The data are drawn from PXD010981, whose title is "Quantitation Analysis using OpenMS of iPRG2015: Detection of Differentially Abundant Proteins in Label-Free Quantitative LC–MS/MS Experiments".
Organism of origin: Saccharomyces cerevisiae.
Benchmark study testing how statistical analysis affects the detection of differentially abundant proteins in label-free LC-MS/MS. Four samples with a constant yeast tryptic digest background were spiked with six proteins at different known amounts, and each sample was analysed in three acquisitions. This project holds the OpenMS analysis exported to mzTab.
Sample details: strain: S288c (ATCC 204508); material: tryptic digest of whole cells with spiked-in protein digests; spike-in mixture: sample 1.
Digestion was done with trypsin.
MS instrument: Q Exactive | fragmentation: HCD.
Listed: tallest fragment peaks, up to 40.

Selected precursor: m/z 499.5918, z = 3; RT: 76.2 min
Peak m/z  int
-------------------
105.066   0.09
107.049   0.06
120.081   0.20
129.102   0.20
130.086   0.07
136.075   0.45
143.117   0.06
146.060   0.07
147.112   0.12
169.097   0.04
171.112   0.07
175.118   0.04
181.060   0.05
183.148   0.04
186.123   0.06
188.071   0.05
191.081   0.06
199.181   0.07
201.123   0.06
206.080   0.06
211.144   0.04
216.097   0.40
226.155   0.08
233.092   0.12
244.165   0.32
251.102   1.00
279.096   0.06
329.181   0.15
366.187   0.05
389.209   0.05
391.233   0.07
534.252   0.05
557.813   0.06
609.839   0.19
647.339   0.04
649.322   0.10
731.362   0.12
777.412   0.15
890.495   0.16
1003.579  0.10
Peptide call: DYSQILKEEFPK
Match probability: 99%
Competing matches: none
Molecular formula: C69H105N15O22 | Calculated monoisotopic mass: 1495.7559 Da | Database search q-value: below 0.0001 | From protein: 26S proteasome regulatory subunit RPN5 (RPN5, Q12250) | Position in protein: 12-23 | Organism: Saccharomyces cerevisiae | Order not shown by the fragments: D1-Y2, S3-Q4
What each peak is:
120.081	imm(F)
129.102	y1-H2O
130.086	y1-NH3
136.075	imm(Y)
147.112	y1
216.097	internal SQ
226.155	y2-H2O
244.165	y2
251.102	a2
279.096	b2
329.181	internal SQI
389.209	y6(2+)
391.233	y3
534.252	internal KEEF
557.813	y9-NH3(2+)
609.839	y10(2+)
649.322	y5
777.412	y6
890.495	y7
1003.579	y8